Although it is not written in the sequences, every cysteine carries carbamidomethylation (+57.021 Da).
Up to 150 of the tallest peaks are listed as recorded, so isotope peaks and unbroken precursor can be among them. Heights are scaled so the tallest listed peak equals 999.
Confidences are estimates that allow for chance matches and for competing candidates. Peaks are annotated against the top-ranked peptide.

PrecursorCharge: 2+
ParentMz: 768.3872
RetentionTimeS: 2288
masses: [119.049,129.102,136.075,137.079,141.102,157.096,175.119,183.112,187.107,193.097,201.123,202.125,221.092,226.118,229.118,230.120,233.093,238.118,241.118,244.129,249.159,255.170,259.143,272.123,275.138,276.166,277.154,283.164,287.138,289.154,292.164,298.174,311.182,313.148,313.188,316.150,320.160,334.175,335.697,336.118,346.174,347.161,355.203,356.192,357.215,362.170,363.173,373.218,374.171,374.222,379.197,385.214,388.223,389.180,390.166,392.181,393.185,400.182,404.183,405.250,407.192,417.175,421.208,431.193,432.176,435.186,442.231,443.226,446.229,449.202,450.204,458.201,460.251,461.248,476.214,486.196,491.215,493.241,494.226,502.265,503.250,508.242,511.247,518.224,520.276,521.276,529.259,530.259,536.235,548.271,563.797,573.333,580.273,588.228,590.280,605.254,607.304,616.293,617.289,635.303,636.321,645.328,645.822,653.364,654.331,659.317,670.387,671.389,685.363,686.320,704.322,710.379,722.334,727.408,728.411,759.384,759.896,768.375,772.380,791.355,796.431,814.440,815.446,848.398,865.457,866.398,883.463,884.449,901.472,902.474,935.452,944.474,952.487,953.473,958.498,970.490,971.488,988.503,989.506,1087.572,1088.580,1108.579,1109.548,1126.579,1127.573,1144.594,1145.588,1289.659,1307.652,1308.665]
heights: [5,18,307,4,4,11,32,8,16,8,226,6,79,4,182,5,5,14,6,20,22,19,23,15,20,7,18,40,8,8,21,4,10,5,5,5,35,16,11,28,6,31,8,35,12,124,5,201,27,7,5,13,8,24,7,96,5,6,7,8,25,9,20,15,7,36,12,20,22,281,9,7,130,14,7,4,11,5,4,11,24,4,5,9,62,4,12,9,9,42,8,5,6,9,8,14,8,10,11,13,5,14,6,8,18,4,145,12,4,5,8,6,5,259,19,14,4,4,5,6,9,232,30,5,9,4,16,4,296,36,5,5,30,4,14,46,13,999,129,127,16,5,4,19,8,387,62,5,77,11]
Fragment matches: 175.119: y1 +R | 276.166: y2 +T | 373.218: y3 +P | 460.251: y4 +S | 573.333: y5 +L | 670.387: y6 +P | 727.408: y7 +G | 814.440: y8 +S | 901.472: y9 +S | 988.503: y10 +S | 1087.572: y11 +V | 1144.594: y12 +G | 1307.652: y13 +Y | 654.331: y13 2+ | 229.118: b2 +DL | 392.181: b3 +Y | 449.202: b4 +G | 548.271: b5 +V | 635.303: b6 +S | 722.334: b7 +S | 259.143: y2-NH3 | 356.192: y3-NH3 | 443.226: y4-NH3 | 653.364: y6-NH3 | 710.379: y7-NH3 | 796.431: y8-H2O | 883.463: y9-H2O | 884.449: y9-NH3 | 442.231: y9-H2O 2+ | 970.490: y10-H2O | 1126.579: y12-H2O | 563.797: y12-H2O 2+ | 645.328: y13-H2O 2+ | 645.822: y13-NH3 2+ | 374.171: b3-H2O | 431.193: b4-H2O | 617.289: b6-H2O | 704.322: b7-H2O | 791.355: b8-H2O | 201.123: a2 | 421.208: a4 | 520.276: a5 | 607.304: a6 | 759.384: prec-H2O 2+ | 129.102: internal GV-CO | 157.096: internal GV | 187.107: internal VS | 193.097: internal YG-CO | 221.092: internal YG | 226.118: internal GVS-H2O | 244.129: internal GVS | 249.159: internal LY-CO | 277.154: internal LY | 298.174: internal PLS | 320.160: internal YGV | 334.175: internal LYG | 407.192: internal YGVS | 136.075: Y immonium | 137.079: Y immonium 13C | 202.125: a2 13C | 230.120: b2 13C | 374.222: y3 13C | 393.185: b3 13C | 450.204: b4 13C | 521.276: a5 13C | 671.389: y6 13C | 728.411: y7 13C | 815.446: y8 13C | 902.474: y9 13C | 971.488: y10-H2O 13C | 989.506: y10 13C | 1088.580: y11 13C | 1145.588: y12 13C | 1308.665: y13 13C
Best match: DLYGVSSSGPLSPTR (99%)
Modifications: none
Formula: C66H106N18O24
Error: -1.9 ppm
Bonds covered: 13 of 14
Observed mass: 1534.760 Da
Order not shown by the fragments: D1-L2

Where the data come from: Conditions of this sample: run type: standard. The data were collected using HCD fragmentation. Sample: chemically synthesised peptides.